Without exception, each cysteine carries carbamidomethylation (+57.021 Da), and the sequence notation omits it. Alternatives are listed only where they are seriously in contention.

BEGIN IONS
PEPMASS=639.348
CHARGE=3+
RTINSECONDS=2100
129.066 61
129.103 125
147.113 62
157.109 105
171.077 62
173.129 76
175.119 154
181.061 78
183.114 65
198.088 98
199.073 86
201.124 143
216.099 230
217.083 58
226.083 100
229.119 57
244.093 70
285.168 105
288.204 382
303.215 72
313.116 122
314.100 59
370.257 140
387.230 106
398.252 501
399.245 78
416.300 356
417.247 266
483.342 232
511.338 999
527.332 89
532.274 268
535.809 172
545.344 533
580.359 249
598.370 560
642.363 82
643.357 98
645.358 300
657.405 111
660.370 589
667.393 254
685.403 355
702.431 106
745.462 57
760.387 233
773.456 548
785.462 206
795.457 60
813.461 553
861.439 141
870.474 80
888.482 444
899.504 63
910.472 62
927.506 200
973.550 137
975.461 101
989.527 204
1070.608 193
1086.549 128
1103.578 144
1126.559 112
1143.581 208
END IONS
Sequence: RQLLSSQNTDLDELRK [secure]
Elemental formula: C79H138N26O29 | Monoisotopic mass: 1915.0123 Da | Matched intensity: 74% | Cleavages seen: 14 of 15 | Stretches of unproven order: R1-Q2
Marked peaks: {"y1": 147.113, "y2": 303.215, "y3": 416.300, "y4": 545.344, "y5": 660.370, "y6": 773.456, "y6++": 387.230, "y7": 888.482, "y8": 989.527, "y9": 1103.578, "b2": 285.168, "b3": 398.252, "b4": 511.338, "b5": 598.370, "b6": 685.403, "b7": 813.461, "b8": 927.506, "b10": 1143.581, "y1-H2O": 129.103, "y4-H2O": 527.332, "y5-H2O": 642.363, "y7-H2O": 870.474, "y9-NH3": 1086.549, "b5-H2O": 580.359, "b6-H2O": 667.393, "b7-H2O": 795.457, "b8-NH3": 910.472, "b10-NH3": 1126.559, "a3": 370.257, "a4": 483.342, "a6": 657.405, "a7": 785.462, "a8": 899.504, "internal LS-CO": 173.129, "internal LS-H2O": 183.114, "internal SQ-H2O": 198.088, "internal TD-H2O": 199.073, "internal LS": 201.124, "internal SQ": 216.099, "internal TD": 217.083, "internal DL": 229.119}

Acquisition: Species of origin: Homo sapiens. The fragments were produced by HCD.